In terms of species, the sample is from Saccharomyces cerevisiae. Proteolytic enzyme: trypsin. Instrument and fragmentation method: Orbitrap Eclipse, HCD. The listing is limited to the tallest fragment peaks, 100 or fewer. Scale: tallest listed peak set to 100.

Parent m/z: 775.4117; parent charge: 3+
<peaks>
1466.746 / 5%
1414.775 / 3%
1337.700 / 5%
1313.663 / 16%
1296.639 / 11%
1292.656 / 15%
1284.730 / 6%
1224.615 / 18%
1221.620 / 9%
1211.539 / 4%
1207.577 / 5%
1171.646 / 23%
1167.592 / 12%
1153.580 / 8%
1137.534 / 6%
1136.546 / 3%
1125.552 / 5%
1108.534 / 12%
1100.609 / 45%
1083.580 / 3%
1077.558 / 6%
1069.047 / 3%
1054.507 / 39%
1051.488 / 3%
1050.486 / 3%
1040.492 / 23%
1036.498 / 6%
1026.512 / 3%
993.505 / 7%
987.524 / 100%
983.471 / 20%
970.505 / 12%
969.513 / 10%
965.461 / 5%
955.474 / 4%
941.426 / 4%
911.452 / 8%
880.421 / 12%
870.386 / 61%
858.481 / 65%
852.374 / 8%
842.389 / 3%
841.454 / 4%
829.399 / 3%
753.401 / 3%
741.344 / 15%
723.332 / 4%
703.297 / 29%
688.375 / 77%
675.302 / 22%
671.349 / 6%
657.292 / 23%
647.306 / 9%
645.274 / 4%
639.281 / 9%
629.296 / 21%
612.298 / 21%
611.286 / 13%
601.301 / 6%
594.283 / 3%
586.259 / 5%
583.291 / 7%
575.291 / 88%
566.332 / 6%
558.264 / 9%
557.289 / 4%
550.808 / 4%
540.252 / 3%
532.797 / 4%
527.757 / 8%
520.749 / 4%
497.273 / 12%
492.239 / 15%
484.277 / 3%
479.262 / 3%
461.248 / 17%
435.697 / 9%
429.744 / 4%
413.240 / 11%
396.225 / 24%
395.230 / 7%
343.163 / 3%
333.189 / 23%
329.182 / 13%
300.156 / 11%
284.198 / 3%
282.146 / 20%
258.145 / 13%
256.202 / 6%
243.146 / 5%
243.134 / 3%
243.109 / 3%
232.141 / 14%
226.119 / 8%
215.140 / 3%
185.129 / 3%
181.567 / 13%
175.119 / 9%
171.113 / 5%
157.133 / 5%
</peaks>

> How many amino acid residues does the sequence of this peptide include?
Residues: 20.

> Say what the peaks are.
y1 175.119
y2 232.141
y3 333.189
y4 461.248
y5 575.291
y6 688.375
y7 858.481
y7++ 429.744
y8 987.524
y9 1100.609
y9++ 550.808
y10 1171.646
y11 1284.730
y18++ 1077.558
b2 171.113
b4 396.225
b5 566.332
b8 911.452
b9 1040.492
b9++ 520.749
b10 1153.580
b11 1224.615
b12 1337.700
b13 1466.746
y5-NH3 558.264
y6-NH3 671.349
y7-NH3 841.454
y8-H2O 969.513
y8-NH3 970.505
y9-NH3 1083.580
y18-NH3++ 1069.047
b10-NH3 1136.546
b11-NH3 1207.577
int. LA-CO 157.133
int. LA 185.129
int. EL-CO 215.140
int. PQ 226.119
int. NQ 243.109
int. EL 243.134
int. K(ac)I-CO 256.202
int. EK(ac)-H2O 282.146
int. K(ac)I 284.198
int. EK(ac) 300.156
int. IEK(ac)-H2O 395.230
int. IEK(ac) 413.240
int. AIEK(ac) 484.277
int. PQK(ac)T 497.273
int. PQK(ac)TD 612.298
int. PQK(ac)TDE 741.344

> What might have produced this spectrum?
1) AVPQK(ac)TDEELAIEK(ac)INQTGR | probable